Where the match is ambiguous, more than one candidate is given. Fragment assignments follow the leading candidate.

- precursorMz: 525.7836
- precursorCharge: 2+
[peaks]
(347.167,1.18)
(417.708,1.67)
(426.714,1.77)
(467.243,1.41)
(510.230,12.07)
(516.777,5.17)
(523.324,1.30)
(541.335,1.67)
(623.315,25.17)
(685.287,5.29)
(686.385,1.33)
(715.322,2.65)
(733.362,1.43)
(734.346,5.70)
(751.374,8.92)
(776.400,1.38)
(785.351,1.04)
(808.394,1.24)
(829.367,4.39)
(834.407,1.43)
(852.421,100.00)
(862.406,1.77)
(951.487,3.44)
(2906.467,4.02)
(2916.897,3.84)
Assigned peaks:
347.167: y3
417.708: y7-H2O++
426.714: y7++
467.243: y8-H2O++
510.230: y4
516.777: precursor-H2O++
523.324: b5-H2O
541.335: b5
623.315: y5
686.385: b6-H2O
733.362: y6-H2O
734.346: y6-NH3
751.374: y6
834.407: y7-H2O
852.421: y7
951.487: y8
ID: VVTQLYGDR - 99%
Molecular formula: C46H75N13O15
Monoisotopic mass: 1049.5506 Da
Share of listed intensity explained: 87%
Bond coverage: 6 of 8
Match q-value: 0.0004
Protein: Pyruvate:ferredoxin oxidoreductase (pfo, Q183B6)
Residues: 826-834
Taxon: Clostridioides difficile
Order not fixed by the main ion series: G7-R9

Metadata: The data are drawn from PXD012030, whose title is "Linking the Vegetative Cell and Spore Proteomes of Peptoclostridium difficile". The sample is from Clostridioides difficile 630. Recorded for this sample: strain: 630; method: 15N metabolic labelling; ZIC-HILIC fractionation; nanoLC FT-ICR MS/MS. Digestion: trypsin.